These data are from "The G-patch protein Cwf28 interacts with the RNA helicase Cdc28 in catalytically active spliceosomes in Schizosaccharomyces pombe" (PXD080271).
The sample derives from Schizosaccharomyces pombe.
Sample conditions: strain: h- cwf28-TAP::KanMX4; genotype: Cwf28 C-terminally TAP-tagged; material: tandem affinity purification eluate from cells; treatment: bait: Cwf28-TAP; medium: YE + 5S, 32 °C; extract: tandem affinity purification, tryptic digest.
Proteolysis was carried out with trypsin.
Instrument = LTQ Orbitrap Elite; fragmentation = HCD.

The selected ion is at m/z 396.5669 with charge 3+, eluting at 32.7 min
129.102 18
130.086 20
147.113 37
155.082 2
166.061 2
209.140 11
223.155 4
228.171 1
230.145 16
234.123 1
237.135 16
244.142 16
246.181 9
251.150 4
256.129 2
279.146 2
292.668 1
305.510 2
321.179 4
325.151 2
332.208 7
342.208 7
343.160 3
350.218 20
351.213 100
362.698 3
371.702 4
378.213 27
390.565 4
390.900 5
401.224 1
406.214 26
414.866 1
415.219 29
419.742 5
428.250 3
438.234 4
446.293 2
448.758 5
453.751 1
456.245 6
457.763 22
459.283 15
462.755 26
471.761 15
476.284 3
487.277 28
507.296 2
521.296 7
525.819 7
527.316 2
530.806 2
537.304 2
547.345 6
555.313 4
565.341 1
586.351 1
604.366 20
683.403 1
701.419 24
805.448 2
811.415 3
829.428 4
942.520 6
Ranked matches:
- HVIHPGTSLVK [0.50]
- HVIHPGTSIVK [0.50]
I/L variants: identical fragment masses.
Neutral mass: 1186.679 Da
Peaks accounted for (best match): 129.102 -> y1-H2O, 130.086 -> y1-NH3, 147.113 -> y1, 155.082 -> internal-PG, 209.140 -> a2, 223.155 -> internal-IH-CO, 228.171 -> y2-H2O, 237.135 -> b2, 244.142 -> b4++, 246.181 -> y2, 251.150 -> internal-IH, 256.129 -> internal-PGT, 292.668 -> b5++, 321.179 -> b6++, 332.208 -> b3-H2O, 342.208 -> y7-H2O++, 343.160 -> internal-PGTS, 350.218 -> b3, 351.213 -> y7++, 362.698 -> b7-H2O++, 371.702 -> b7++, 390.565 -> p-H2O+++, 390.900 -> p-H2O+++ isotope, 406.214 -> b8-H2O++, 415.219 -> b8++, 419.742 -> y8++, 446.293 -> y4, 456.245 -> internal-PGTSL, 459.283 -> a4, 462.755 -> b9-H2O++, 471.761 -> b9++, 476.284 -> y9++, 487.277 -> b4, 521.296 -> b10++, 525.819 -> y10++, 547.345 -> y5, 555.313 -> internal-PGTSLV, 586.351 -> y6-H2O, 604.366 -> y6, 683.403 -> y7-H2O, 701.419 -> y7, 811.415 -> b8-H2O, 829.428 -> b8, 942.520 -> b9